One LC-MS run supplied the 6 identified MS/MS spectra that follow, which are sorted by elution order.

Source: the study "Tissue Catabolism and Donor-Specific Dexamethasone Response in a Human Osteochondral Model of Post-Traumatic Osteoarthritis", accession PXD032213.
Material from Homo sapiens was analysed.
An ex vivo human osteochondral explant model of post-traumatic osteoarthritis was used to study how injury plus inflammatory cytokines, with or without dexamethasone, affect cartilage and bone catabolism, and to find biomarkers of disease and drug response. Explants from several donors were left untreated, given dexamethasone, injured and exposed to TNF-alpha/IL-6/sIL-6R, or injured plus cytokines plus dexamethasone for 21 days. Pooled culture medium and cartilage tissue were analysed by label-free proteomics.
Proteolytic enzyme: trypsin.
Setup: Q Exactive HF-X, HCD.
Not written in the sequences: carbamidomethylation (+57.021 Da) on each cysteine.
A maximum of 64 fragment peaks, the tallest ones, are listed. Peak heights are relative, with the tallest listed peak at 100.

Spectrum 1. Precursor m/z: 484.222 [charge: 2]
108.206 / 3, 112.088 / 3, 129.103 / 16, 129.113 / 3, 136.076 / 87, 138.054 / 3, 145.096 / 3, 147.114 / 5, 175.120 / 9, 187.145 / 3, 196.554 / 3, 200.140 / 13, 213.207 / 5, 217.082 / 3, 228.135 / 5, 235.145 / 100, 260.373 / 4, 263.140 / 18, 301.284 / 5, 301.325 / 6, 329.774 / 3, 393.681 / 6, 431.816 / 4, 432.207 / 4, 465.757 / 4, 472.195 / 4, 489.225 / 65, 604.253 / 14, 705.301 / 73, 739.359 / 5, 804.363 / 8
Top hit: YVTDGPCR
Estimated confidence: firm, 99%
Other candidates: n/a
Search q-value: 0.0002
Explained peaks:
108.206 / 3 (none), 112.088 / 3 (immonium R-NH3), 129.103 / 16 (none), 129.113 / 3 (immonium R), 136.076 / 87 (immonium Y), 138.054 / 3 (none), 145.096 / 3 (none), 147.114 / 5 (none), 175.120 / 9 (y1), 187.145 / 3 (none), 196.554 / 3 (none), 200.140 / 13 (none), 213.207 / 5 (none), 217.082 / 3 (TD internal), 228.135 / 5 (none), 235.145 / 100 (a2), 260.373 / 4 (none), 263.140 / 18 (b2), 301.284 / 5 (none), 301.325 / 6 (none), 329.774 / 3 (none), 393.681 / 6 (y7-H2O^2), 431.816 / 4 (none), 432.207 / 4 (y3), 465.757 / 4 (none), 472.195 / 4 (y4-NH3), 489.225 / 65 (y4), 604.253 / 14 (y5), 705.301 / 73 (y6), 739.359 / 5 (none), 804.363 / 8 (y7)

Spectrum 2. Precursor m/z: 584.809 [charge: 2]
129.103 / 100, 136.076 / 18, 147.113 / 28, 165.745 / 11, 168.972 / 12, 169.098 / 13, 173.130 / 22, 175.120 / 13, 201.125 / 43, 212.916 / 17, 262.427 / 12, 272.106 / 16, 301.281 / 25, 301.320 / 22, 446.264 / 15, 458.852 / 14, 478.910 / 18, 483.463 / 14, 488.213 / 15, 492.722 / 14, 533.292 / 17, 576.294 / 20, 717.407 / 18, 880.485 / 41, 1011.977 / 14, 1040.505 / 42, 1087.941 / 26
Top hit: KCYLASEGLK
Estimated confidence: firm, 99%
Other candidates: n/a
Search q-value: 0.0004
Explained peaks:
129.103 / 100 (y1-H2O), 136.076 / 18 (immonium Y), 147.113 / 28 (y1), 165.745 / 11 (none), 168.972 / 12 (none), 169.098 / 13 (none), 173.130 / 22 (none), 175.120 / 13 (none), 201.125 / 43 (none), 212.916 / 17 (none), 262.427 / 12 (none), 272.106 / 16 (b2-NH3), 301.281 / 25 (none), 301.320 / 22 (none), 446.264 / 15 (y4), 458.852 / 14 (none), 478.910 / 18 (none), 483.463 / 14 (none), 488.213 / 15 (none), 492.722 / 14 (none), 533.292 / 17 (y5), 576.294 / 20 (precursor-NH3^2), 717.407 / 18 (y7), 880.485 / 41 (y8), 1011.977 / 14 (none), 1040.505 / 42 (y9), 1087.941 / 26 (none)

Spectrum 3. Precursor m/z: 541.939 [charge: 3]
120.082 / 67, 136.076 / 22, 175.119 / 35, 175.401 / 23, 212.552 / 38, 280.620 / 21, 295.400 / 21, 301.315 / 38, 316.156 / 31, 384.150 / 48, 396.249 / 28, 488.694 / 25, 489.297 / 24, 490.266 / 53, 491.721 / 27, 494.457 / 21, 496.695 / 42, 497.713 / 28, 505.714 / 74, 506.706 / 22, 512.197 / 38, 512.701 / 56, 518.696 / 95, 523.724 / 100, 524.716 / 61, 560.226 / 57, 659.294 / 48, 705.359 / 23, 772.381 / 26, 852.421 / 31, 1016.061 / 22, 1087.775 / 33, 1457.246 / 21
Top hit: RENCVLFSQSAQGK
Estimated confidence: good, 90%
Other candidates: n/a
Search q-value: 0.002
Explained peaks:
120.082 / 67 (immonium F), 136.076 / 22 (none), 175.119 / 35 (none), 175.401 / 23 (none), 212.552 / 38 (none), 280.620 / 21 (b4^2), 295.400 / 21 (none), 301.315 / 38 (none), 316.156 / 31 (none), 384.150 / 48 (none), 396.249 / 28 (none), 488.694 / 25 (none), 489.297 / 24 (none), 490.266 / 53 (y5), 491.721 / 27 (none), 494.457 / 21 (none), 496.695 / 42 (none), 497.713 / 28 (none), 505.714 / 74 (none), 506.706 / 22 (none), 512.197 / 38 (none), 512.701 / 56 (none), 518.696 / 95 (none), 523.724 / 100 (none), 524.716 / 61 (none), 560.226 / 57 (b4), 659.294 / 48 (b5), 705.359 / 23 (y7), 772.381 / 26 (b6), 852.421 / 31 (y8), 1016.061 / 22 (none), 1087.775 / 33 (none), 1457.246 / 21 (none)

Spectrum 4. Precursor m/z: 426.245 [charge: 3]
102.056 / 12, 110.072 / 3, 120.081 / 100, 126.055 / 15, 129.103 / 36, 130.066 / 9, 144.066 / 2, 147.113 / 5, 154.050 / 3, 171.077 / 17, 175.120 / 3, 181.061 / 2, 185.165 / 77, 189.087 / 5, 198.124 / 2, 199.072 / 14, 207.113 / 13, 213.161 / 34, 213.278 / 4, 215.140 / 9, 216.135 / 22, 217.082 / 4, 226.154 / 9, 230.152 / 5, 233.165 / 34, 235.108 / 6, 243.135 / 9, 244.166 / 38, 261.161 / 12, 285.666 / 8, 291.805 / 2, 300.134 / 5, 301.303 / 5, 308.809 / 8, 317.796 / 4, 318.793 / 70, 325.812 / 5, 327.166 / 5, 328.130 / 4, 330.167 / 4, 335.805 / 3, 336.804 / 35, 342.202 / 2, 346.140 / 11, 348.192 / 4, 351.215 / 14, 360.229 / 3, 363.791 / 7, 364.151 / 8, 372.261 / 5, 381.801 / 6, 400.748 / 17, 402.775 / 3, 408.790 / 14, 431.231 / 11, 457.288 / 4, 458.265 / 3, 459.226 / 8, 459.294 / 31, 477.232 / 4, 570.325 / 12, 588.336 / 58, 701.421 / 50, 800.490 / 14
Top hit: ESFIVLESKPK
Estimated confidence: firm, 99%
Other candidates: n/a
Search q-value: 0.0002
Explained peaks:
102.056 / 12 (a1), 110.072 / 3 (none), 120.081 / 100 (immonium F), 126.055 / 15 (none), 129.103 / 36 (y1-H2O), 130.066 / 9 (none), 144.066 / 2 (none), 147.113 / 5 (y1), 154.050 / 3 (none), 171.077 / 17 (none), 175.120 / 3 (none), 181.061 / 2 (none), 185.165 / 77 (IV-CO internal), 189.087 / 5 (a2), 198.124 / 2 (SK-H2O internal), 199.072 / 14 (b2-H2O), 207.113 / 13 (SF-CO internal), 213.161 / 34 (IV internal), 213.278 / 4 (none), 215.140 / 9 (LE-CO internal), 216.135 / 22 (SK internal), 217.082 / 4 (b2), 226.154 / 9 (y2-H2O), 230.152 / 5 (y4^2), 233.165 / 34 (FI-CO internal), 235.108 / 6 (SF internal), 243.135 / 9 (LE internal), 244.166 / 38 (y2), 261.161 / 12 (FI internal), 285.666 / 8 (y5-H2O^2), 291.805 / 2 (none), 300.134 / 5 (none), 301.303 / 5 (none), 308.809 / 8 (none), 317.796 / 4 (none), 318.793 / 70 (none), 325.812 / 5 (none), 327.166 / 5 (none), 328.130 / 4 (none), 330.167 / 4 (LES internal), 335.805 / 3 (none), 336.804 / 35 (none), 342.202 / 2 (VLE internal), 346.140 / 11 (b3-H2O), 348.192 / 4 (SFI internal), 351.215 / 14 (y6^2), 360.229 / 3 (FIV internal), 363.791 / 7 (none), 364.151 / 8 (b3), 372.261 / 5 (y3), 381.801 / 6 (none), 400.748 / 17 (y7^2), 402.775 / 3 (none), 408.790 / 14 (none), 431.231 / 11 (none), 457.288 / 4 (y8^2), 458.265 / 3 (LESK internal), 459.226 / 8 (b4-H2O), 459.294 / 31 (y4), 477.232 / 4 (b4), 570.325 / 12 (y5-H2O), 588.336 / 58 (y5), 701.421 / 50 (y6), 800.490 / 14 (y7)

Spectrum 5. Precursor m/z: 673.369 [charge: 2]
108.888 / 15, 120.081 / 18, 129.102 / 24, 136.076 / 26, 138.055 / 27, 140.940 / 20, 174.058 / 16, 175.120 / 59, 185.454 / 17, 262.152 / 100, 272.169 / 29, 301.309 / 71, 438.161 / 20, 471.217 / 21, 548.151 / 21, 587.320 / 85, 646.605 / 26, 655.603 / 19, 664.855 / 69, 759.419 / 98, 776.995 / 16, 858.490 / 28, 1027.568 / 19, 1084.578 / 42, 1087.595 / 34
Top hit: RLFNLDVPESR
Estimated confidence: good, 90%
Other candidates: n/a
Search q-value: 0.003
Explained peaks:
108.888 / 15 (none), 120.081 / 18 (immonium F), 129.102 / 24 (none), 136.076 / 26 (none), 138.055 / 27 (none), 140.940 / 20 (none), 174.058 / 16 (none), 175.120 / 59 (y1), 185.454 / 17 (none), 262.152 / 100 (y2), 272.169 / 29 (none), 301.309 / 71 (none), 438.161 / 20 (none), 471.217 / 21 (y4-NH3), 548.151 / 21 (none), 587.320 / 85 (y5), 646.605 / 26 (none), 655.603 / 19 (none), 664.855 / 69 (precursor-NH3^2), 759.419 / 98 (b6), 776.995 / 16 (none), 858.490 / 28 (b7), 1027.568 / 19 (none), 1084.578 / 42 (b9), 1087.595 / 34 (none)

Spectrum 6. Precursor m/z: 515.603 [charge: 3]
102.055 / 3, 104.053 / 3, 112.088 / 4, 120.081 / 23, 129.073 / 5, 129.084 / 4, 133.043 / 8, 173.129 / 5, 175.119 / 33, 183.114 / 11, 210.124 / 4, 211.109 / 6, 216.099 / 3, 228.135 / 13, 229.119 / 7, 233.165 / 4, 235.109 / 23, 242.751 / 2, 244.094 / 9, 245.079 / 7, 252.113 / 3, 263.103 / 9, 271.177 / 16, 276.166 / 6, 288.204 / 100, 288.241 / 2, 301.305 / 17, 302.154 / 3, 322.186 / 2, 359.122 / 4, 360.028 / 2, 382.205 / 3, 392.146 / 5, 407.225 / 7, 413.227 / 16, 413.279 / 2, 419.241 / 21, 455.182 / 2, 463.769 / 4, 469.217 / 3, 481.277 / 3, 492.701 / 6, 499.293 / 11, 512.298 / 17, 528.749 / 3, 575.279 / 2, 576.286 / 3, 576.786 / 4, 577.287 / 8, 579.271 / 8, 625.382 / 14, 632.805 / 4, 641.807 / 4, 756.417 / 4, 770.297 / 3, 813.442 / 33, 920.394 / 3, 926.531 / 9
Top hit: LNEDFLGMLVHTR
Estimated confidence: firm, 99%
Other candidates: n/a
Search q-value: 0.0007
Explained peaks:
102.055 / 3 (immonium E), 104.053 / 3 (immonium M), 112.088 / 4 (immonium R-NH3), 120.081 / 23 (immonium F), 129.073 / 5 (none), 129.084 / 4 (none), 133.043 / 8 (none), 173.129 / 5 (none), 175.119 / 33 (y1), 183.114 / 11 (none), 210.124 / 4 (b2-H2O), 211.109 / 6 (b2-NH3), 216.099 / 3 (none), 228.135 / 13 (b2), 229.119 / 7 (none), 233.165 / 4 (none), 235.109 / 23 (none), 242.751 / 2 (none), 244.094 / 9 (none), 245.079 / 7 (none), 252.113 / 3 (none), 263.103 / 9 (none), 271.177 / 16 (none), 276.166 / 6 (y2), 288.204 / 100 (none), 288.241 / 2 (none), 301.305 / 17 (none), 302.154 / 3 (LGM internal), 322.186 / 2 (none), 359.122 / 4 (NED internal), 360.028 / 2 (none), 382.205 / 3 (none), 392.146 / 5 (EDF internal), 407.225 / 7 (y7^2), 413.227 / 16 (y3), 413.279 / 2 (none), 419.241 / 21 (none), 455.182 / 2 (b4-NH3), 463.769 / 4 (y8^2), 469.217 / 3 (none), 481.277 / 3 (none), 492.701 / 6 (none), 499.293 / 11 (none), 512.298 / 17 (y4), 528.749 / 3 (none), 575.279 / 2 (none), 576.286 / 3 (none), 576.786 / 4 (none), 577.287 / 8 (none), 579.271 / 8 (none), 625.382 / 14 (y5), 632.805 / 4 (none), 641.807 / 4 (none), 756.417 / 4 (y6), 770.297 / 3 (none), 813.442 / 33 (y7), 920.394 / 3 (none), 926.531 / 9 (y8)